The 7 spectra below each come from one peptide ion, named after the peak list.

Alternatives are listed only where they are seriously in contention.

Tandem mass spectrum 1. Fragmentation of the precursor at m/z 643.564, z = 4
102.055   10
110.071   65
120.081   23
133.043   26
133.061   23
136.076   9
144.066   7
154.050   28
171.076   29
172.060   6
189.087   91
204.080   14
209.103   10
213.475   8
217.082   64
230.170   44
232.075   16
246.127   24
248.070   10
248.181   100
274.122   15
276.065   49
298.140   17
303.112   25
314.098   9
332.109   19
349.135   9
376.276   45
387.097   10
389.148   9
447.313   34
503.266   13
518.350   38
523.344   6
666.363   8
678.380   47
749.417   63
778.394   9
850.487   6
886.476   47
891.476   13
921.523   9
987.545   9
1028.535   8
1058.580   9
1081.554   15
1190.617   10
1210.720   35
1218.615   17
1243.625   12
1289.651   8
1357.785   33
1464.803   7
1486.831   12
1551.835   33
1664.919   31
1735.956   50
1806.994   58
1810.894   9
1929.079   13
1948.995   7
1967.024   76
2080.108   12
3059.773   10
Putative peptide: [+229.1629]-SEDC[+57.0215]LC[+57.0215]AALSSYVHAC[+57.0215]AAK[+229.1629] (0.90)
Assigned peaks:
- imm E, 102.055
- imm H, 110.071
- imm C(cam), 133.043
- imm Y, 136.076
- intact tag, 230.170
- internal C[+57.0215]AA, 303.112
- y1, 376.276
- internal DC[+57.0215]L, 389.148
- y2, 447.313
- y3, 518.350
- y4, 678.380
- y5, 749.417
- y6, 886.476
- y9-NH3, 1218.615

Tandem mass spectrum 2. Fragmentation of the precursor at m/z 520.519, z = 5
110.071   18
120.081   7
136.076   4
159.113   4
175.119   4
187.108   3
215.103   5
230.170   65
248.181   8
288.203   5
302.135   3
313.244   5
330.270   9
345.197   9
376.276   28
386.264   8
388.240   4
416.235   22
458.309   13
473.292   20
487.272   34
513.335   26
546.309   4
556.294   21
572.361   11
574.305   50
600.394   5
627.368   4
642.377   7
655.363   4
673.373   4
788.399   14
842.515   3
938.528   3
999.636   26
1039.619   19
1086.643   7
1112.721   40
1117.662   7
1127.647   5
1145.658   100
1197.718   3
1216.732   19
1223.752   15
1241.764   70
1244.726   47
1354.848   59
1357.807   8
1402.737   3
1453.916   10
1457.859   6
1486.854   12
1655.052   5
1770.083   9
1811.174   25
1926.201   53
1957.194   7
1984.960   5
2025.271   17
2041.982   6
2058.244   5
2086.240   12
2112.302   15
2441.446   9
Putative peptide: [+229.1629]-DAASVDK[+229.1629]VLELK[+229.1629]EHK[+229.1629] (0.99)
From protein: Heterogeneous nuclear ribonucleoprotein D-like (HNRNPDL, O14979)
Assigned peaks:
- imm H, 110.071
- internal SV-CO, 159.113
- internal SV, 187.108
- internal VD, 215.103
- intact tag, 230.170
- internal SVD, 302.135
- b1, 345.197
- y1, 376.276
- a2, 388.240
- b2, 416.235
- internal DK[+229.1629], 473.292
- b3, 487.272
- y2, 513.335
- a4, 546.309
- b4-H2O, 556.294
- internal VDK[+229.1629], 572.361
- b4, 574.305
- internal ELK[+229.1629], 600.394
- y3, 642.377
- b5-H2O, 655.363
- b5, 673.373
- b6, 788.399
- y4, 999.636
- y5, 1112.721
- a7, 1117.662
- b7-H2O, 1127.647
- b7, 1145.658
- a8, 1216.732
- y6-H2O, 1223.752
- y6, 1241.764
- b8, 1244.726
- y7, 1354.848
- b9, 1357.807
- y8, 1453.916
- b10, 1486.854
- y9, 1811.174
- y10, 1926.201
- b12, 1957.194
- y11, 2025.271
- a13, 2058.244
- b13, 2086.240
- y12, 2112.302

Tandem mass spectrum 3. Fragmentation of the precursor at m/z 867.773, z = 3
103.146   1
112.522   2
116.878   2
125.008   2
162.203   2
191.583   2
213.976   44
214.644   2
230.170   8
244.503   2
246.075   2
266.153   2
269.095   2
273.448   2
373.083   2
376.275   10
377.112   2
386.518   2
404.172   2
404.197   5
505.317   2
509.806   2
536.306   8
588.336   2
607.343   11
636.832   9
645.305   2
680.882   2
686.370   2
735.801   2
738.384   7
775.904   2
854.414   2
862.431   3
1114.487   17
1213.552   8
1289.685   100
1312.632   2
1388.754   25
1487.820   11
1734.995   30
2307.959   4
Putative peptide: [+229.1629]-K[+229.1629]GSSNNQDVVTC[+57.0215]DMAC[+57.0215]K[+229.1629] (0.90)
From protein: Transmembrane protein 214 (TMEM214, Q6NUQ4)
Assigned peaks:
- intact tag, 230.170
- y1, 376.275
- internal TC[+57.0215]D, 377.112
- y2, 536.306
- y3, 607.343
- b8-NH3^2+, 636.832
- b9-NH3^2+, 686.370
- y4, 738.384
- y7, 1114.487
- y8, 1213.552
- b8, 1289.685
- y9, 1312.632
- b9, 1388.754
- b10, 1487.820

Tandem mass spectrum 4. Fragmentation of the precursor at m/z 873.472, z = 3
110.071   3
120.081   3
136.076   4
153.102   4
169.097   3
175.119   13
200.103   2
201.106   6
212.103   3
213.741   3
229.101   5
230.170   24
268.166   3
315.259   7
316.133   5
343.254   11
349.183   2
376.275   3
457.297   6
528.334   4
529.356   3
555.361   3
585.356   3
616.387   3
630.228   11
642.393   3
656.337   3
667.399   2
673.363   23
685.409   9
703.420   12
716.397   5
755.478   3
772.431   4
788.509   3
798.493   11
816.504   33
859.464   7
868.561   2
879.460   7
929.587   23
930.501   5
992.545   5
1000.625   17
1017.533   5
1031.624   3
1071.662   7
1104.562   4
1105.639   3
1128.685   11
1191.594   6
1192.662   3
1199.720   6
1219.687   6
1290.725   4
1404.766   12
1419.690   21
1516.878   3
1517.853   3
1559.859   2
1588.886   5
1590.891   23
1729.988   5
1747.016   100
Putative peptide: [+229.1629]-LSVSSLLAAGAPMSSSASVPNLSSR (0.99)
From protein: E3 ubiquitin-protein ligase HECTD1 (HECTD1, Q9ULT8)
Assigned peaks:
- internal AP, 169.097
- y1, 175.119
- internal AAG, 200.103
- internal PM-CO, 201.106
- internal PN, 212.103
- internal PM, 229.101
- intact tag, 230.170
- a1, 315.259
- internal PMS, 316.133
- b1, 343.254
- y3, 349.183
- b3, 529.356
- b4, 616.387
- y6-NH3, 656.337
- y6, 673.363
- b5-H2O, 685.409
- b5, 703.420
- y7, 772.431
- a6, 788.509
- b6-H2O, 798.493
- b6, 816.504
- y8, 859.464
- b7, 929.587
- y9, 930.501
- b8, 1000.625
- y10, 1017.533
- b9, 1071.662
- y11, 1104.562
- b10, 1128.685
- y12, 1191.594
- b11, 1199.720
- y14, 1419.690

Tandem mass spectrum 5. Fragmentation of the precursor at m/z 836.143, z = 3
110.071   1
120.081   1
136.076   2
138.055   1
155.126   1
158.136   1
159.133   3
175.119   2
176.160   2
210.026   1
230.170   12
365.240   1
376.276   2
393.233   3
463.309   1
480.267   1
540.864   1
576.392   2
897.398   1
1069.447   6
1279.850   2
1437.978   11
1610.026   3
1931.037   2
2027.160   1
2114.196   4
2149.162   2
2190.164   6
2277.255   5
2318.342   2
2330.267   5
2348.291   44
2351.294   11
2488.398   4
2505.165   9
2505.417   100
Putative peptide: [+229.1629]-YSC[+57.0215]QEGDK[+229.1629]FK[+229.1629]LSK[+229.1629] (0.99)
From protein: Protein S100-A2 (S100A2, P29034)
Assigned peaks:
- imm F, 120.081
- imm Y, 136.076
- intact tag, 230.170
- a1, 365.240
- y1, 376.276
- b1, 393.233
- y2, 463.309
- b2, 480.267
- y5^2+, 540.864
- y3, 576.392
- b5, 897.398
- b7, 1069.447
- y6, 1437.978
- y8, 1610.026
- b10, 1931.037
- y11, 2027.160
- y12, 2114.196

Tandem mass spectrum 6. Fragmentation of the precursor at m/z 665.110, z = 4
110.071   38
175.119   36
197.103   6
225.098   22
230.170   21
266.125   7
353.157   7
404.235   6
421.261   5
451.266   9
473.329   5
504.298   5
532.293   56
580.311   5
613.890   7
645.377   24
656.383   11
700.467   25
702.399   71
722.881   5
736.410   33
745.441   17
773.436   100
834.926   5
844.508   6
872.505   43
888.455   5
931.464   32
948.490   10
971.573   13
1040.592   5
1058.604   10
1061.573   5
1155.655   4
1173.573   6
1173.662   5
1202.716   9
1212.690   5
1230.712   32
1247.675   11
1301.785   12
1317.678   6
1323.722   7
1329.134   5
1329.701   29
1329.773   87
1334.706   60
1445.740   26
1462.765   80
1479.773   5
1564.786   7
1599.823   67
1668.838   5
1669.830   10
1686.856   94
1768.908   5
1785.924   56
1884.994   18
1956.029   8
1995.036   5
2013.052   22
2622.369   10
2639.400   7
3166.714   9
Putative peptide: [+229.1629]-SSQIGAVVSHQSSVIPDREYLR (0.99)
From protein: Pyridoxine-5'-phosphate oxidase (PNPO, Q9NVS9)
Assigned peaks:
- imm H, 110.071
- y1, 175.119
- internal SH-CO, 197.103
- internal SH, 225.098
- intact tag, 230.170
- internal HQ, 266.125
- internal SHQ, 353.157
- b2, 404.235
- y3, 451.266
- a3, 504.298
- b3, 532.293
- y4, 580.311
- b4, 645.377
- b5, 702.399
- y12-H2O^2+, 722.881
- y5, 736.410
- a6, 745.441
- b6, 773.436
- y14-H2O^2+, 834.926
- a7, 844.508
- b7, 872.505
- y7-NH3, 931.464
- y7, 948.490
- b8, 971.573
- b9-H2O, 1040.592
- b9, 1058.604
- y8, 1061.573
- y10, 1247.675
- y11-NH3, 1317.678
- b11, 1323.722
- y11, 1334.706
- y12-NH3, 1445.740
- y12, 1462.765
- b13-H2O, 1479.773
- y13, 1599.823
- y14-H2O, 1668.838
- y14-NH3, 1669.830
- y14, 1686.856
- y15-NH3, 1768.908
- y15, 1785.924
- y16, 1884.994
- y17, 1956.029
- y18-H2O, 1995.036
- y18, 2013.052

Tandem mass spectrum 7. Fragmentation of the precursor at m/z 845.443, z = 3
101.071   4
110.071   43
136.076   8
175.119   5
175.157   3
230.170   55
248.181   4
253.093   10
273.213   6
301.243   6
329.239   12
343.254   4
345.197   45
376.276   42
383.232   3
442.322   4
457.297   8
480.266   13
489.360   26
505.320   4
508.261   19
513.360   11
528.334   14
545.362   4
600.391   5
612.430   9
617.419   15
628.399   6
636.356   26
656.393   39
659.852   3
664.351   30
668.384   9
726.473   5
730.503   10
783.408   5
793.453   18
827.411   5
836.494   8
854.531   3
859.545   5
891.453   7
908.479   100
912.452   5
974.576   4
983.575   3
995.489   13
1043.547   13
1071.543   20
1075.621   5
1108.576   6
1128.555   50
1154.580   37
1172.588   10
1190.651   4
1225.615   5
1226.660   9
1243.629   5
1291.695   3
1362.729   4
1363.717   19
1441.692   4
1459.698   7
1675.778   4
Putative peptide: [+229.1629]-VQAQHDYTATDTDELQLK[+229.1629] (0.99)
From protein: Myc box-dependent-interacting protein 1 (BIN1, O00499)
Assigned peaks:
- imm Q, 101.071
- imm H, 110.071
- imm Y, 136.076
- intact tag, 230.170
- internal HD, 253.093
- a1, 301.243
- b1, 329.239
- y1, 376.276
- b2, 457.297
- y2, 489.360
- b3, 528.334
- y3-NH3, 600.391
- y3, 617.419
- a4, 628.399
- b4, 656.393
- y4, 730.503
- b5, 793.453
- y5, 859.545
- b6-NH3, 891.453
- b6, 908.479
- y6, 974.576
- y15-NH3^2+, 995.489
- a7, 1043.547
- b7, 1071.543
- y7, 1075.621
- b8-H2O, 1154.580
- b8, 1172.588
- y8, 1190.651
- b9-H2O, 1225.615
- b9, 1243.629
- y9, 1291.695
- y10, 1362.729
- b11-H2O, 1441.692
- b11, 1459.698
- b13, 1675.778

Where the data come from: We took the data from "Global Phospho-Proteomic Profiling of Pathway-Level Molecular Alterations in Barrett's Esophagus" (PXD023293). The sample derives from Homo sapiens. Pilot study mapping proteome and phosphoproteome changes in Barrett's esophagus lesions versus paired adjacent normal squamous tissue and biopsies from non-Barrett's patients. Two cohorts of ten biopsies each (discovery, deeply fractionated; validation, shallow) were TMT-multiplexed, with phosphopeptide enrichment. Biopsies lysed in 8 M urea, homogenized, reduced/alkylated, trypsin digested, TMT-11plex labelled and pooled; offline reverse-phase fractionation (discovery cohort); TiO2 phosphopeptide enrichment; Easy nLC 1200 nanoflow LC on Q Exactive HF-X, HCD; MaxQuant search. Digestion was done with trypsin. Acquisition was done on Q Exactive HF-X. Fragment peaks have been charge-reduced to 1+ wherever their charge could be determined.